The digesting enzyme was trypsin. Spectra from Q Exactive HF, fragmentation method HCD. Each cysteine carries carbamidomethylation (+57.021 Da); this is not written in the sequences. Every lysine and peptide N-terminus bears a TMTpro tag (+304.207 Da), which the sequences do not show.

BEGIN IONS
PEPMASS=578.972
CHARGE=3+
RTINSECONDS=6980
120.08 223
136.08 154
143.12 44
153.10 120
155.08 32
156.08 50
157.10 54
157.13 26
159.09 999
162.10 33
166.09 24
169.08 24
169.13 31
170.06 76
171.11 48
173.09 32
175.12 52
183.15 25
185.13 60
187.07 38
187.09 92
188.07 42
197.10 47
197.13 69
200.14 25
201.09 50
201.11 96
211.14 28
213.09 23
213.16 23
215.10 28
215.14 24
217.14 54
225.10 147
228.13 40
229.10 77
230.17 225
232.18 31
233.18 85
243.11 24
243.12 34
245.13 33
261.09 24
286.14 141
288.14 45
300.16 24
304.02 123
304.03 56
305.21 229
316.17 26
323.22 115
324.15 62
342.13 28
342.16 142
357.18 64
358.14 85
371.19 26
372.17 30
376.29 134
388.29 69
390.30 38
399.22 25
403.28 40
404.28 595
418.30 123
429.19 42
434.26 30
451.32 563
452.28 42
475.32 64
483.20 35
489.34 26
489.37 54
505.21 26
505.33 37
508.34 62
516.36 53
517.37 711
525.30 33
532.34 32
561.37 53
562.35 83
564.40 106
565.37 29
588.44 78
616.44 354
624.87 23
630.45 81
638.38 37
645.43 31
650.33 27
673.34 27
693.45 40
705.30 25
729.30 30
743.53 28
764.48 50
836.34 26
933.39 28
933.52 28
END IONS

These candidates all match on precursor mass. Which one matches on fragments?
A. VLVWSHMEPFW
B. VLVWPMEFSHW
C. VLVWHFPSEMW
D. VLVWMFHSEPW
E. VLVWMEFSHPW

Which one? B, VLVWPMEFSHW.

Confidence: 0.99
Peak labels: 342.16 -> y2 +HW, 429.19 -> y3 +S, 705.30 -> y5 +EF, 836.34 -> y6 +M, 933.39 -> y7 +P, 404.28 -> b1 +V, 517.37 -> b2 +L, 616.44 -> b3 +V, 187.09 -> y1-H2O, 324.15 -> y2-H2O, 376.29 -> a1, 489.37 -> a2, 588.44 -> a3, 358.14 -> int(PME), 372.17 -> int(FSH), 505.21 -> int(PMEF), 729.30 -> int(PMEFSH), 120.08 -> F immonium, 159.09 -> W immonium, 305.21 -> whole tag